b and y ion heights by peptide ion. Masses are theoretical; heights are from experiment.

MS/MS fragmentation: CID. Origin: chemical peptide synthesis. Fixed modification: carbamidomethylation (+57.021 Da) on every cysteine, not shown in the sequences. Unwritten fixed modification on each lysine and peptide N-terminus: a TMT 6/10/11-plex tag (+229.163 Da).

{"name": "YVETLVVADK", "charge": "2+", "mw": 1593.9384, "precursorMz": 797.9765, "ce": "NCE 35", "peaks": [
  {"mass_to_charge": 1219.677, "i": 22, "annotation": "b9"},
  {"mass_to_charge": 1202.719, "i": 12, "annotation": "y9"},
  {"mass_to_charge": 1104.650, "i": 31, "annotation": "b8"},
  {"mass_to_charge": 1103.651, "i": 11, "annotation": "y8"},
  {"mass_to_charge": 1033.613, "i": 18, "annotation": "b7"},
  {"mass_to_charge": 974.608, "i": 20, "annotation": "y7"},
  {"mass_to_charge": 934.545, "i": 30, "annotation": "b6"},
  {"mass_to_charge": 873.561, "i": 10, "annotation": "y6"},
  {"mass_to_charge": 835.476, "i": 25, "annotation": "b5"},
  {"mass_to_charge": 760.477, "i": 27, "annotation": "y5"},
  {"mass_to_charge": 722.392, "i": 21, "annotation": "b4"},
  {"mass_to_charge": 661.408, "i": 42, "annotation": "y4"},
  {"mass_to_charge": 621.345, "i": 30, "annotation": "b3"},
  {"mass_to_charge": 562.340, "i": 35, "annotation": "y3"},
  {"mass_to_charge": 492.302, "i": 25, "annotation": "b2"},
  {"mass_to_charge": 491.303, "i": 17, "annotation": "y2"},
  {"mass_to_charge": 393.234, "i": 25, "annotation": "b1"},
  {"mass_to_charge": 376.276, "i": 100, "annotation": "y1"}
]}

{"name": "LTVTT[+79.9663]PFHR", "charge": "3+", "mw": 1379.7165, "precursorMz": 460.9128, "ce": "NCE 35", "peaks": [
  {"mass_to_charge": 838.361, "i": 5, "annotation": "y6"},
  {"mass_to_charge": 737.313, "i": 2, "annotation": "y5"},
  {"mass_to_charge": 644.418, "i": 22, "annotation": "b4"},
  {"mass_to_charge": 603.810, "i": 11, "annotation": "b8^2+"},
  {"mass_to_charge": 556.299, "i": 33, "annotation": "y4"},
  {"mass_to_charge": 543.370, "i": 48, "annotation": "b3"},
  {"mass_to_charge": 469.218, "i": 3, "annotation": "y7^2+"},
  {"mass_to_charge": 444.302, "i": 14, "annotation": "b2"},
  {"mass_to_charge": 419.684, "i": 24, "annotation": "y6^2+"},
  {"mass_to_charge": 369.160, "i": 6, "annotation": "y5^2+"},
  {"mass_to_charge": 343.254, "i": 3, "annotation": "b1"},
  {"mass_to_charge": 312.178, "i": 16, "annotation": "y2"},
  {"mass_to_charge": 278.653, "i": 100, "annotation": "y4^2+"},
  {"mass_to_charge": 230.127, "i": 13, "annotation": "y3^2+"},
  {"mass_to_charge": 175.119, "i": 14, "annotation": "y1"}
]}

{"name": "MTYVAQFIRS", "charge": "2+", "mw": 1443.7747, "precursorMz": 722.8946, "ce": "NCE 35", "peaks": [
  {"mass_to_charge": 1183.638, "i": 11, "annotation": "b8"},
  {"mass_to_charge": 1084.579, "i": 54, "annotation": "y9"},
  {"mass_to_charge": 1070.554, "i": 23, "annotation": "b7"},
  {"mass_to_charge": 983.531, "i": 26, "annotation": "y8"},
  {"mass_to_charge": 923.486, "i": 42, "annotation": "b6"},
  {"mass_to_charge": 820.468, "i": 19, "annotation": "y7"},
  {"mass_to_charge": 795.427, "i": 23, "annotation": "b5"},
  {"mass_to_charge": 724.390, "i": 7, "annotation": "b4"},
  {"mass_to_charge": 670.373, "i": 100, "annotation": "b9^2+"},
  {"mass_to_charge": 650.362, "i": 7, "annotation": "y5"},
  {"mass_to_charge": 625.322, "i": 42, "annotation": "b3"},
  {"mass_to_charge": 522.303, "i": 5, "annotation": "y4"},
  {"mass_to_charge": 462.258, "i": 19, "annotation": "b2"},
  {"mass_to_charge": 361.211, "i": 18, "annotation": "b1"}
]}

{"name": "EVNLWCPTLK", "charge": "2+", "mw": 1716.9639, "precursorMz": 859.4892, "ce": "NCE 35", "peaks": [
  {"mass_to_charge": 1359.766, "i": 13, "annotation": "y9"},
  {"mass_to_charge": 1342.703, "i": 11, "annotation": "b9"},
  {"mass_to_charge": 1260.697, "i": 24, "annotation": "y8"},
  {"mass_to_charge": 1229.619, "i": 7, "annotation": "b8"},
  {"mass_to_charge": 1146.654, "i": 15, "annotation": "y7"},
  {"mass_to_charge": 1128.571, "i": 1, "annotation": "b7"},
  {"mass_to_charge": 1033.570, "i": 59, "annotation": "y6"},
  {"mass_to_charge": 1031.518, "i": 51, "annotation": "b6"},
  {"mass_to_charge": 871.488, "i": 32, "annotation": "b5"},
  {"mass_to_charge": 847.491, "i": 43, "annotation": "y5"},
  {"mass_to_charge": 687.460, "i": 100, "annotation": "y4"},
  {"mass_to_charge": 685.408, "i": 63, "annotation": "b4"},
  {"mass_to_charge": 590.407, "i": 5, "annotation": "y3"},
  {"mass_to_charge": 573.831, "i": 12, "annotation": "y7^2+"},
  {"mass_to_charge": 572.324, "i": 43, "annotation": "b3"},
  {"mass_to_charge": 489.360, "i": 11, "annotation": "y2"},
  {"mass_to_charge": 458.281, "i": 17, "annotation": "b2"},
  {"mass_to_charge": 376.276, "i": 29, "annotation": "y1"},
  {"mass_to_charge": 359.213, "i": 24, "annotation": "b1"}
]}

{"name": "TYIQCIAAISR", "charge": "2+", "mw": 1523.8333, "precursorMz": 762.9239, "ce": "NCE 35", "peaks": [
  {"mass_to_charge": 1350.729, "i": 30, "annotation": "b10"},
  {"mass_to_charge": 1263.697, "i": 32, "annotation": "b9"},
  {"mass_to_charge": 1194.630, "i": 100, "annotation": "y10"},
  {"mass_to_charge": 1150.613, "i": 64, "annotation": "b8"},
  {"mass_to_charge": 1079.576, "i": 49, "annotation": "b7"},
  {"mass_to_charge": 1031.567, "i": 78, "annotation": "y9"},
  {"mass_to_charge": 1008.539, "i": 38, "annotation": "b6"},
  {"mass_to_charge": 918.483, "i": 86, "annotation": "y8"},
  {"mass_to_charge": 895.455, "i": 47, "annotation": "b5"},
  {"mass_to_charge": 790.424, "i": 42, "annotation": "y7"},
  {"mass_to_charge": 735.424, "i": 64, "annotation": "b4"},
  {"mass_to_charge": 630.393, "i": 16, "annotation": "y6"},
  {"mass_to_charge": 607.365, "i": 69, "annotation": "b3"},
  {"mass_to_charge": 597.819, "i": 2, "annotation": "y10^2+"},
  {"mass_to_charge": 517.309, "i": 25, "annotation": "y5"},
  {"mass_to_charge": 494.281, "i": 61, "annotation": "b2"},
  {"mass_to_charge": 459.745, "i": 27, "annotation": "y8^2+"},
  {"mass_to_charge": 446.272, "i": 17, "annotation": "y4"},
  {"mass_to_charge": 375.235, "i": 7, "annotation": "y3"},
  {"mass_to_charge": 331.218, "i": 37, "annotation": "b1"},
  {"mass_to_charge": 315.700, "i": 3, "annotation": "y6^2+"},
  {"mass_to_charge": 262.151, "i": 11, "annotation": "y2"},
  {"mass_to_charge": 259.158, "i": 2, "annotation": "y5^2+"}
]}

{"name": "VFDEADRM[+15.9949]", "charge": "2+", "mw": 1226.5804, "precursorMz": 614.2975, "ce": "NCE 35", "peaks": [
  {"mass_to_charge": 1062.542, "i": 1, "annotation": "b7"},
  {"mass_to_charge": 906.441, "i": 55, "annotation": "b6"},
  {"mass_to_charge": 899.356, "i": 13, "annotation": "y7"},
  {"mass_to_charge": 791.414, "i": 8, "annotation": "b5"},
  {"mass_to_charge": 752.288, "i": 4, "annotation": "y6"},
  {"mass_to_charge": 720.377, "i": 21, "annotation": "b4"},
  {"mass_to_charge": 637.261, "i": 45, "annotation": "y5"},
  {"mass_to_charge": 591.334, "i": 100, "annotation": "b3"},
  {"mass_to_charge": 531.775, "i": 53, "annotation": "b7^2+"},
  {"mass_to_charge": 508.218, "i": 16, "annotation": "y4"},
  {"mass_to_charge": 476.307, "i": 13, "annotation": "b2"},
  {"mass_to_charge": 450.182, "i": 3, "annotation": "y7^2+"},
  {"mass_to_charge": 437.181, "i": 2, "annotation": "y3"},
  {"mass_to_charge": 376.648, "i": 3, "annotation": "y6^2+"},
  {"mass_to_charge": 329.239, "i": 13, "annotation": "b1"},
  {"mass_to_charge": 322.154, "i": 21, "annotation": "y2"}
]}

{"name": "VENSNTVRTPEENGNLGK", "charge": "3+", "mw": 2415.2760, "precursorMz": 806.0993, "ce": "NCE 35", "peaks": [
  {"mass_to_charge": 1585.802, "i": 2, "annotation": "b12"},
  {"mass_to_charge": 1542.844, "i": 1, "annotation": "y12"},
  {"mass_to_charge": 1456.759, "i": 2, "annotation": "b11"},
  {"mass_to_charge": 1287.674, "i": 11, "annotation": "y10"},
  {"mass_to_charge": 1230.664, "i": 2, "annotation": "b9"},
  {"mass_to_charge": 1186.627, "i": 28, "annotation": "y9"},
  {"mass_to_charge": 1129.616, "i": 100, "annotation": "b8"},
  {"mass_to_charge": 1089.574, "i": 3, "annotation": "y8"},
  {"mass_to_charge": 1044.530, "i": 57, "annotation": "y17^2+"},
  {"mass_to_charge": 1021.011, "i": 9, "annotation": "b17^2+"},
  {"mass_to_charge": 992.500, "i": 15, "annotation": "b16^2+"},
  {"mass_to_charge": 980.008, "i": 46, "annotation": "y16^2+"},
  {"mass_to_charge": 973.515, "i": 14, "annotation": "b7"},
  {"mass_to_charge": 960.531, "i": 23, "annotation": "y7"},
  {"mass_to_charge": 935.958, "i": 20, "annotation": "b15^2+"},
  {"mass_to_charge": 922.987, "i": 15, "annotation": "y15^2+"},
  {"mass_to_charge": 879.471, "i": 14, "annotation": "y14^2+"},
  {"mass_to_charge": 874.447, "i": 15, "annotation": "b6"},
  {"mass_to_charge": 850.426, "i": 13, "annotation": "b13^2+"},
  {"mass_to_charge": 831.489, "i": 30, "annotation": "y6"},
  {"mass_to_charge": 822.449, "i": 6, "annotation": "y13^2+"},
  {"mass_to_charge": 793.405, "i": 20, "annotation": "b12^2+"},
  {"mass_to_charge": 773.399, "i": 27, "annotation": "b5"},
  {"mass_to_charge": 771.925, "i": 11, "annotation": "y12^2+"},
  {"mass_to_charge": 728.883, "i": 37, "annotation": "b11^2+"},
  {"mass_to_charge": 722.391, "i": 10, "annotation": "y11^2+"},
  {"mass_to_charge": 717.446, "i": 17, "annotation": "y5"},
  {"mass_to_charge": 664.362, "i": 1, "annotation": "b10^2+"},
  {"mass_to_charge": 660.424, "i": 10, "annotation": "y4"},
  {"mass_to_charge": 659.356, "i": 6, "annotation": "b4"},
  {"mass_to_charge": 644.341, "i": 2, "annotation": "y10^2+"},
  {"mass_to_charge": 615.836, "i": 9, "annotation": "b9^2+"},
  {"mass_to_charge": 593.817, "i": 11, "annotation": "y9^2+"},
  {"mass_to_charge": 572.324, "i": 10, "annotation": "b3"},
  {"mass_to_charge": 565.312, "i": 20, "annotation": "b8^2+"},
  {"mass_to_charge": 546.381, "i": 14, "annotation": "y3"},
  {"mass_to_charge": 545.291, "i": 1, "annotation": "y8^2+"},
  {"mass_to_charge": 458.281, "i": 16, "annotation": "b2"},
  {"mass_to_charge": 433.297, "i": 24, "annotation": "y2"},
  {"mass_to_charge": 376.276, "i": 8, "annotation": "y1"},
  {"mass_to_charge": 329.239, "i": 11, "annotation": "b1"}
]}

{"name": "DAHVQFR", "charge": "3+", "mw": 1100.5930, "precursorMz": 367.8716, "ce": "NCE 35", "peaks": [
  {"mass_to_charge": 652.362, "i": 2, "annotation": "b4"},
  {"mass_to_charge": 553.293, "i": 42, "annotation": "b3"},
  {"mass_to_charge": 549.314, "i": 62, "annotation": "y4"},
  {"mass_to_charge": 464.248, "i": 3, "annotation": "b6^2+"},
  {"mass_to_charge": 450.246, "i": 70, "annotation": "y3"},
  {"mass_to_charge": 416.234, "i": 30, "annotation": "b2"},
  {"mass_to_charge": 390.714, "i": 10, "annotation": "b5^2+"},
  {"mass_to_charge": 379.209, "i": 100, "annotation": "y6^2+"},
  {"mass_to_charge": 345.197, "i": 84, "annotation": "b1"},
  {"mass_to_charge": 343.690, "i": 19, "annotation": "y5^2+"},
  {"mass_to_charge": 326.684, "i": 10, "annotation": "b4^2+"},
  {"mass_to_charge": 322.187, "i": 20, "annotation": "y2"},
  {"mass_to_charge": 277.150, "i": 67, "annotation": "b3^2+"},
  {"mass_to_charge": 275.161, "i": 14, "annotation": "y4^2+"},
  {"mass_to_charge": 175.119, "i": 5, "annotation": "y1"}
]}

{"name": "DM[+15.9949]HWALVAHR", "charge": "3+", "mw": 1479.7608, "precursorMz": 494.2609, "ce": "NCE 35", "peaks": [
  {"mass_to_charge": 852.484, "i": 11, "annotation": "y7"},
  {"mass_to_charge": 666.405, "i": 90, "annotation": "y6"},
  {"mass_to_charge": 653.832, "i": 20, "annotation": "b9^2+"},
  {"mass_to_charge": 629.291, "i": 62, "annotation": "b3"},
  {"mass_to_charge": 595.367, "i": 71, "annotation": "y5"},
  {"mass_to_charge": 585.302, "i": 11, "annotation": "b8^2+"},
  {"mass_to_charge": 568.793, "i": 66, "annotation": "y9^2+"},
  {"mass_to_charge": 549.784, "i": 20, "annotation": "b7^2+"},
  {"mass_to_charge": 500.250, "i": 23, "annotation": "b6^2+"},
  {"mass_to_charge": 482.283, "i": 46, "annotation": "y4"},
  {"mass_to_charge": 443.708, "i": 100, "annotation": "b5^2+"},
  {"mass_to_charge": 426.746, "i": 31, "annotation": "y7^2+"},
  {"mass_to_charge": 408.189, "i": 90, "annotation": "b4^2+"},
  {"mass_to_charge": 383.215, "i": 30, "annotation": "y3"},
  {"mass_to_charge": 345.197, "i": 49, "annotation": "b1"},
  {"mass_to_charge": 315.149, "i": 20, "annotation": "b3^2+"},
  {"mass_to_charge": 312.178, "i": 8, "annotation": "y2"},
  {"mass_to_charge": 298.187, "i": 3, "annotation": "y5^2+"},
  {"mass_to_charge": 175.119, "i": 7, "annotation": "y1"}
]}

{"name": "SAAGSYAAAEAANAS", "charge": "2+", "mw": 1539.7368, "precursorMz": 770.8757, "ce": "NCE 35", "peaks": [
  {"mass_to_charge": 1250.621, "i": 50, "annotation": "b12"},
  {"mass_to_charge": 1179.584, "i": 50, "annotation": "b11"},
  {"mass_to_charge": 1108.547, "i": 100, "annotation": "b10"},
  {"mass_to_charge": 979.505, "i": 100, "annotation": "b9"},
  {"mass_to_charge": 908.468, "i": 75, "annotation": "b8"},
  {"mass_to_charge": 837.430, "i": 50, "annotation": "b7"},
  {"mass_to_charge": 704.321, "i": 25, "annotation": "y8"},
  {"mass_to_charge": 633.284, "i": 25, "annotation": "y7"},
  {"mass_to_charge": 562.247, "i": 25, "annotation": "y6"}
]}